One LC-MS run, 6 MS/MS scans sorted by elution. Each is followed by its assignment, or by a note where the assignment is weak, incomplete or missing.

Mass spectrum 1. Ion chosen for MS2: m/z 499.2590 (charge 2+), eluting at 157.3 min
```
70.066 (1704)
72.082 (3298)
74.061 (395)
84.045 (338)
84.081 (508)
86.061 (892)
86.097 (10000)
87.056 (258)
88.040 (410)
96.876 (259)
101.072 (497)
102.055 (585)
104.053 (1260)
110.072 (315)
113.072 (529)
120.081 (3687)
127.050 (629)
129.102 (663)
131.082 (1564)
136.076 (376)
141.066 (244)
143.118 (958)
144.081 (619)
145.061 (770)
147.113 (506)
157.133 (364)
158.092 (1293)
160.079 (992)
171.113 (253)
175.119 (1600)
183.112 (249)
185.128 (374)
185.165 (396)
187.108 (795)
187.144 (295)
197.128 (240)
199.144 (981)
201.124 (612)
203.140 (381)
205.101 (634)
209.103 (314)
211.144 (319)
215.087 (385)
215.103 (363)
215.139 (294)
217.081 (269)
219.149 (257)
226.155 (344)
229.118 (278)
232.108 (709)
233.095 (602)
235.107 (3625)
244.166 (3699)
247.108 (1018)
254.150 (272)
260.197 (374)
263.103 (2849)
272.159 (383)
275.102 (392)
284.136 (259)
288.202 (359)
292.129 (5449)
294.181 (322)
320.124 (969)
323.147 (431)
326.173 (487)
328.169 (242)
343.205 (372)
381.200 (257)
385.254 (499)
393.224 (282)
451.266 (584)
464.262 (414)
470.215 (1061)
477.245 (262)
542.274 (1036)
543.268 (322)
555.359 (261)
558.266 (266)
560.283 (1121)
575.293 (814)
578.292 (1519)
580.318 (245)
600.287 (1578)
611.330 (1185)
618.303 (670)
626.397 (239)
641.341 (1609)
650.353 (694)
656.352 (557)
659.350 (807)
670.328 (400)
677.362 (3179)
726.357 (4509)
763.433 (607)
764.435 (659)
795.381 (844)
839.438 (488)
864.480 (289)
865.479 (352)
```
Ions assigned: y1 +R = 175.119, y3 +AF = 393.224, y4 +A = 464.262, y5 +F = 611.330, y6 +D = 726.357, y7 +I = 839.438, b2 +(cam)-TI = 272.159, y1-NH3 = 158.092, b2-H2O = 254.150, a1 = 131.082, a2 = 244.166, T immonium = 74.061, L/I immonium = 86.097, D immonium = 88.040, F immonium = 120.081
Putative peptide: (cam)-TIDFAAFR - favoured

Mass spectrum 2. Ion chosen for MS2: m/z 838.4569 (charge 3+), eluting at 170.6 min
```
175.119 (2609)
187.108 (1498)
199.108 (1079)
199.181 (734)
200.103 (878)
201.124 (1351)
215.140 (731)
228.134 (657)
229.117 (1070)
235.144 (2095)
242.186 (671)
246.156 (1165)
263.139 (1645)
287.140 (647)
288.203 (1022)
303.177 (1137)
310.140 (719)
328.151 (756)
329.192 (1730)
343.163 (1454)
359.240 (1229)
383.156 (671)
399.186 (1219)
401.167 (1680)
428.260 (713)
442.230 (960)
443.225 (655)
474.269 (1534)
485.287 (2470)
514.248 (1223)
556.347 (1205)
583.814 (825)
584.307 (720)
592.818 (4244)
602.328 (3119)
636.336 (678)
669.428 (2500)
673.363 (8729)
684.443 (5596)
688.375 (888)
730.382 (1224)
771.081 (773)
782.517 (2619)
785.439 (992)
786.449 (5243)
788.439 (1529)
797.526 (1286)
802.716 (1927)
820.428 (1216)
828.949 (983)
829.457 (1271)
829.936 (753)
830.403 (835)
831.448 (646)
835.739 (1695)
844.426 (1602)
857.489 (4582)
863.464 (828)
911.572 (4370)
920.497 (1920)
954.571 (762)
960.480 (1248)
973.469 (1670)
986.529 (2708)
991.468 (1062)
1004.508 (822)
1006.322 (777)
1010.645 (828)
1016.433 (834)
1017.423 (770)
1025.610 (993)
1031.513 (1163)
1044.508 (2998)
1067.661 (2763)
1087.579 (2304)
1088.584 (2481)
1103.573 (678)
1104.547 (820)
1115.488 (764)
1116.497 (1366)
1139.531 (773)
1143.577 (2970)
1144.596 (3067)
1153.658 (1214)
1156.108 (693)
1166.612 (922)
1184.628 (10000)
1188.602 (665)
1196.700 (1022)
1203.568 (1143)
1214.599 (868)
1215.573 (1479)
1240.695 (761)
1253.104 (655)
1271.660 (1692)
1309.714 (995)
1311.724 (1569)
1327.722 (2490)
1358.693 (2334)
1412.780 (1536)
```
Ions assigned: y1 +R = 175.119, y2 +A = 246.156, y3 +I = 359.240, y4 +D = 474.269, y5 +Q = 602.328, y6 +A = 673.363, y7 +L = 786.449, y8 +A = 857.489, y9 +E = 986.529, y10 +T = 1087.579, y11 +P = 1184.628, y11²⁺ = 592.818, y12 +S = 1271.660, y12²⁺ = 636.336, y13 +S = 1358.693, b2 +LK = 242.186, b6 = 556.347, b7 +L = 669.428, b8 +I = 782.517, b10 +GD = 954.571, b11 +A = 1025.610, b12 +Q = 1153.658, b13 +S = 1240.695, b14 +S = 1327.722, b18²⁺ = 863.464, y11-H2O = 1166.612, y11-H2O²⁺ = 583.814, b14-H2O = 1309.714, int. SV = 187.108, int. PT = 199.108, int. AQ = 200.103, int. DI-CO = 201.124, int. DI = 229.117, int. PTE-H2O = 310.140, int. PTE = 328.151, int. PTEA = 399.186, y10 M+1 = 1088.584
Putative peptide: LKAGSVLIGDAQSSPTEALAQDIAR selected as M+2 - secure
PTMs: none
Residues the ladder does not order: L1-K2, A3-V6, G9-D10

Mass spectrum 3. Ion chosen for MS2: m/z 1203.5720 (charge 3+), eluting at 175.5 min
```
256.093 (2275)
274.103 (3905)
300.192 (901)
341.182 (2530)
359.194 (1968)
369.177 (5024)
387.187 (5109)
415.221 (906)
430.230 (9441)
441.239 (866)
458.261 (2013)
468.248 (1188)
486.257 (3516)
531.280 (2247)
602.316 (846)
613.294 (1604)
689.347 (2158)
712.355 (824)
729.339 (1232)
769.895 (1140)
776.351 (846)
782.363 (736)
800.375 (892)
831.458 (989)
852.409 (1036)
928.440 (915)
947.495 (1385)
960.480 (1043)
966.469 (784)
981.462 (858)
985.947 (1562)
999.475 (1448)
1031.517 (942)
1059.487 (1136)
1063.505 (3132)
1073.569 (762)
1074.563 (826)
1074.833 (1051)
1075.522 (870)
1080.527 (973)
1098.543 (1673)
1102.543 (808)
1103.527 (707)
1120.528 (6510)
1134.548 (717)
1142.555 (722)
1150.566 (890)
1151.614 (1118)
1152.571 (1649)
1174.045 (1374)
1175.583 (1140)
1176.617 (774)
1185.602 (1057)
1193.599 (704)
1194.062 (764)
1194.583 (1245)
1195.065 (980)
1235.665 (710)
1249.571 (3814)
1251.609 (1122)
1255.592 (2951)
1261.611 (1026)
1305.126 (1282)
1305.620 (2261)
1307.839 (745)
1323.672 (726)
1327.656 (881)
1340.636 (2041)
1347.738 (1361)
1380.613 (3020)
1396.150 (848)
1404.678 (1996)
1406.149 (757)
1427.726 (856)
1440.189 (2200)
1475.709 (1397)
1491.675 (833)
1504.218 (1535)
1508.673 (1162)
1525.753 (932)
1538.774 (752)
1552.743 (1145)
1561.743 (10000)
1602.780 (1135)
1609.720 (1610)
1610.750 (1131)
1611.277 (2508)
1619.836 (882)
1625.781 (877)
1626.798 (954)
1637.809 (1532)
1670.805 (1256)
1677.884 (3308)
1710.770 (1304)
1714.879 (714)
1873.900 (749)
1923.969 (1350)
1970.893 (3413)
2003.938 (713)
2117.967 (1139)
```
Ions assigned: y4 = 430.230, y5 +T = 531.280, y6 +A = 602.316, y7 +S = 689.347, y8 +Y = 852.409, y9 +N = 966.469, y10 +P = 1063.505, y11 +G = 1120.528, y12 +E = 1249.571, y13 +M = 1380.613, y14 +Q = 1508.673, y15 +T = 1609.720, y16 +T = 1710.770, y18 +PY = 1970.893, y18²⁺ = 985.947, y19 +F = 2117.967, y19²⁺ = 1059.487, y21²⁺ +TK = 1174.045, y22²⁺ +Y = 1255.592, y23²⁺ +V = 1305.126, y24²⁺ +A = 1340.636, y25²⁺ +Q = 1404.678, y26²⁺ +A = 1440.189, y27²⁺ +A = 1475.709, y28²⁺ +G = 1504.218, y29²⁺ +N(deam) = 1561.743, y30²⁺ +V = 1611.277, b3 +ADS = 274.103, b4 +L = 387.187, b5 +V = 486.257, b8 +N(deam)GA = 729.339, b9 +A = 800.375, b10 +Q = 928.440, b11 +A = 999.475, b12 +V = 1098.543, b13 +Y = 1261.611, b16 +TKF = 1637.809, y25-NH3²⁺ = 1396.150, y29-H2O²⁺ = 1552.743, b3-H2O = 256.093, b4-H2O = 369.177, b5-H2O = 468.248, b9-H2O = 782.363, b11-H2O = 981.462, b12-H2O = 1080.527, b16-H2O = 1619.836, a4 = 359.194, a5 = 458.261, int. SLV = 300.192, int. DSLV = 415.221, y23²⁺ M+1 = 1305.620
Putative peptide: ADSLVN(deam)GAAQAVYTKFPYTTQMEGPNYSATPEGK selected as M+1 - probable
PTMs: deamidation on N6
Residues the ladder does not order: A1-S3, T14-K15, P17-Y18, P31-K34

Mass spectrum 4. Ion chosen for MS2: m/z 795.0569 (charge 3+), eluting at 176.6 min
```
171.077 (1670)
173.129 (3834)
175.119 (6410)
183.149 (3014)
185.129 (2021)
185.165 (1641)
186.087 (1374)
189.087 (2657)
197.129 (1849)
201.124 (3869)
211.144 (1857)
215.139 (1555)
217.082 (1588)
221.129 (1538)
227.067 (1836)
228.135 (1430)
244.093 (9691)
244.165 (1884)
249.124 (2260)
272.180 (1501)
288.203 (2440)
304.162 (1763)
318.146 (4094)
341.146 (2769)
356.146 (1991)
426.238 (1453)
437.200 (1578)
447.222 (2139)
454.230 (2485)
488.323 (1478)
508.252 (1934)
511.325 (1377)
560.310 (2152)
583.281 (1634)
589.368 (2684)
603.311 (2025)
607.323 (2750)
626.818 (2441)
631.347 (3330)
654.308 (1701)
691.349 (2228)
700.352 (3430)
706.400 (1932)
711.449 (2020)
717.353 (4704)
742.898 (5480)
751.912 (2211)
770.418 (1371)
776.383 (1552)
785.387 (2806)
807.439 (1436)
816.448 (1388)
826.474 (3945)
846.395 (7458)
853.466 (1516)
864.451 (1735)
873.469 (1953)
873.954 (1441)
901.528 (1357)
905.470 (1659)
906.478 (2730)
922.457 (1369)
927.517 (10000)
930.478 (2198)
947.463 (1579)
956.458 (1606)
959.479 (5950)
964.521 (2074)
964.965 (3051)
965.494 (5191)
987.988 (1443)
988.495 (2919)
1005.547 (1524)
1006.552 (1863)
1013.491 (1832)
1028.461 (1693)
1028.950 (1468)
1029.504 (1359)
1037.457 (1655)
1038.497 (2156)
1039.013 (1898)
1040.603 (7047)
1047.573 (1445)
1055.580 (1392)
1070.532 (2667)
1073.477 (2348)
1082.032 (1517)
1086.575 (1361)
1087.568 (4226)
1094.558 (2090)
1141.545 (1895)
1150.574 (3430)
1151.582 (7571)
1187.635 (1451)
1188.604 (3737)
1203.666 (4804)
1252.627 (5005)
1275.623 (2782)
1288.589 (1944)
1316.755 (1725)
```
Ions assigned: y1 +R = 175.119, y2 +E = 304.162, y5 +DAL = 603.311, y6 +N = 717.353, y7 +E = 846.395, y8 +L = 959.479, y11 +STQ = 1275.623, y17²⁺ = 964.965, b2 +DQ = 244.093, b3 +P = 341.146, b4 +L = 454.230, b8 = 922.457, y17-NH3²⁺ = 956.458, b2-NH3 = 227.067, b4-NH3 = 437.200, a4 = 426.238, int. PEE = 356.146, int. PEELNA = 654.308
Putative peptide: DQPLPEELNASTQLENDALER selected as M+1 - secure
PTMs: none
Residues the ladder does not order: D1-Q2, P5-L8, N9-A10, S11-Q13, D17-L19

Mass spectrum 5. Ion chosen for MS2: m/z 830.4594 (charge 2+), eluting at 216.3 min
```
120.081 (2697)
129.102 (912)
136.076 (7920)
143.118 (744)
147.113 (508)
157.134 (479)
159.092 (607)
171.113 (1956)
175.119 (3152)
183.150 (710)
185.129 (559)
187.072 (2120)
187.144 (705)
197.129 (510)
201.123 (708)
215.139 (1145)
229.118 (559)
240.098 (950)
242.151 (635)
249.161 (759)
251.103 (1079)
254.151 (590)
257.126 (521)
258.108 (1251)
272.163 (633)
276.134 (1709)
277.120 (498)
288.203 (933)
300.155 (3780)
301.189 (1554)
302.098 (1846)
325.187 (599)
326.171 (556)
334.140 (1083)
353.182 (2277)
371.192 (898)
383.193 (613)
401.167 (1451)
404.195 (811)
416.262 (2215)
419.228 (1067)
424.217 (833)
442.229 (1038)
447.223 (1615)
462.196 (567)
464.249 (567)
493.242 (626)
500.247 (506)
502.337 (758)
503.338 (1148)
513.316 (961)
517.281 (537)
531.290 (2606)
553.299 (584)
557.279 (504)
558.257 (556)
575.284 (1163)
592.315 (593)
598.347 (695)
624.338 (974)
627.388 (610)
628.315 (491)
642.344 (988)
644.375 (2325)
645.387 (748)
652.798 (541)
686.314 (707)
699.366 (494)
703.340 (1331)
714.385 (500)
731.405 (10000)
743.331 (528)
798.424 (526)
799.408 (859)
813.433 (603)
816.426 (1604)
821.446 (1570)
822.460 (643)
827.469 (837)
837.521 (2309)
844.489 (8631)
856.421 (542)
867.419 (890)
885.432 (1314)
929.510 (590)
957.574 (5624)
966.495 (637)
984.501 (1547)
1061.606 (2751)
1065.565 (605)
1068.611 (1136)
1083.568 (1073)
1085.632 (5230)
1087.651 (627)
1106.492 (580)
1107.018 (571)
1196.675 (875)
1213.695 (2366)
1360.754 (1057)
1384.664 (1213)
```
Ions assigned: y1 +R = 175.119, y2 +L = 288.203, y3 +Q = 416.262, y4 +D = 531.290, y5 +L = 644.375, y6 +S = 731.405, y7 +L = 844.489, y8 +L = 957.574, y9 +Q = 1085.632, y10 +Q = 1213.695, y11 +F = 1360.754, b2 +LG = 171.113, b3 +E = 300.155, b4 +F = 447.223, b5 +Q = 575.284, b6 +Q = 703.340, b7 +L = 816.426, b8 +L = 929.510, y6-NH3 = 714.385, y7-NH3 = 827.469, y9-NH3 = 1068.611, y10-NH3 = 1196.675, y10-H2O²⁺ = 598.347, b5-NH3 = 558.257, b6-NH3 = 686.314, a2 = 143.118, a3 = 272.163, a4 = 419.228, parent-H2O²⁺ = 821.446, int. GE = 187.072, int. LS = 201.123, int. LD = 229.118, int. QL = 242.151, int. QQ = 257.126, int. FQ = 276.134, int. EF = 277.120, int. GEF = 334.140, int. FQQ = 404.195, int. GEFQ = 462.196, int. FQQL = 517.281, F immonium = 120.081
Putative peptide: LGEFQQLLSLDQLR - secure
PTMs: none
Residues the ladder does not order: L1-G2

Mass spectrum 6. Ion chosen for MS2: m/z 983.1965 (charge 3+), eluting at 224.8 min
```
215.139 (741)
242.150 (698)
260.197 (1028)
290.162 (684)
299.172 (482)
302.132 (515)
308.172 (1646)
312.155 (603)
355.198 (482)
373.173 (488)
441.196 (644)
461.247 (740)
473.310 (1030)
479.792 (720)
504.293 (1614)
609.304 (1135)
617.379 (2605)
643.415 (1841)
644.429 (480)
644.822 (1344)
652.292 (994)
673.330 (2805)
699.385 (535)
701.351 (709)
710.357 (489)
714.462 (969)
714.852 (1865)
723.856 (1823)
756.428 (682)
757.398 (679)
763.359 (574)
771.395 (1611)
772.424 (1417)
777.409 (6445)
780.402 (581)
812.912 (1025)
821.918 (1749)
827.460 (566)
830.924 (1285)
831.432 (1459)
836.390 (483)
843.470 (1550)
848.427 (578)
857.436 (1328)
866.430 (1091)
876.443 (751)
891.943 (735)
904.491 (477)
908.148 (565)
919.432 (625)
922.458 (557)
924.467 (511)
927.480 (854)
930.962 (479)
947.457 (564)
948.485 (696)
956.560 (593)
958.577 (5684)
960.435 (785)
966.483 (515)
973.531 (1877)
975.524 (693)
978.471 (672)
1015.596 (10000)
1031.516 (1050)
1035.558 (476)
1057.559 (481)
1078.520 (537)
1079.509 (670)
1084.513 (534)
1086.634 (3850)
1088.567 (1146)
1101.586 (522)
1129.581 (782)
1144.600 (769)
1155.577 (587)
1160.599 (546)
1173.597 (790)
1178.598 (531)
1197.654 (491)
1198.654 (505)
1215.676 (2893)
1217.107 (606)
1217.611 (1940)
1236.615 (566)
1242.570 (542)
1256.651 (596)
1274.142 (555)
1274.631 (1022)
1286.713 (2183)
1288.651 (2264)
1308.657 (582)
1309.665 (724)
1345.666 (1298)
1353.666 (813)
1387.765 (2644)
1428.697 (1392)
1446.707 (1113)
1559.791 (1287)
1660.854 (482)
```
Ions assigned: y2 +LK = 260.197, y4 +NV = 473.310, y6 +GL = 643.415, y7 +A = 714.462, y9 +PF = 958.577, y9²⁺ = 479.792, y10 +G = 1015.596, y11 +A = 1086.634, y12 +E = 1215.676, y13 +A = 1286.713, y14 +T = 1387.765, b3 +HGL = 308.172, b5 +PV = 504.293, b6 +L = 617.379, b7 +C(cam) = 777.409, b9 +PV = 973.531, b10 +D = 1088.567, b11 +E = 1217.611, b11²⁺ = 609.304, b12 +A = 1288.651, b12²⁺ = 644.822, b13 +G = 1345.666, b13²⁺ = 673.330, b14 +T = 1446.707, b14²⁺ = 723.856, b15 +L = 1559.791, b15²⁺ = 780.402, b16 +T = 1660.854, b16²⁺ = 830.924, b18²⁺ +AE = 930.962, b19²⁺ +A = 966.483, y12-H2O = 1197.654, y12-NH3 = 1198.654, b3-H2O = 290.162, b14-H2O = 1428.697, b14-H2O²⁺ = 714.852, b15-H2O²⁺ = 771.395, b16-H2O²⁺ = 821.918, b17-H2O²⁺ = 857.436, int. TL = 215.139, int. AGL = 242.150, int. PVD = 312.155, int. TAEA = 373.173, int. PVDE = 441.196, b16²⁺ M+1 = 831.432
Putative peptide: HGLPVLC(cam)PVDEAGTLTAEAGPFAGLNVLK selected as M+1 - probable
PTMs: carbamidomethylation on C7
Residues the ladder does not order: H1-L3, P4-V5, P8-V9, P21-F22, G24-L25, N26-V27, L28-K29

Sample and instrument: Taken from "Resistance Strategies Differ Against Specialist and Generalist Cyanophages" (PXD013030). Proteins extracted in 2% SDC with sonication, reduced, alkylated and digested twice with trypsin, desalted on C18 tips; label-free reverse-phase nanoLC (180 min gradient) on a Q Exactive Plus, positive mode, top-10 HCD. Sample conditions: organism: Synechococcus; treatment: cyanophage infection. Protease: trypsin. Fragmentation by HCD.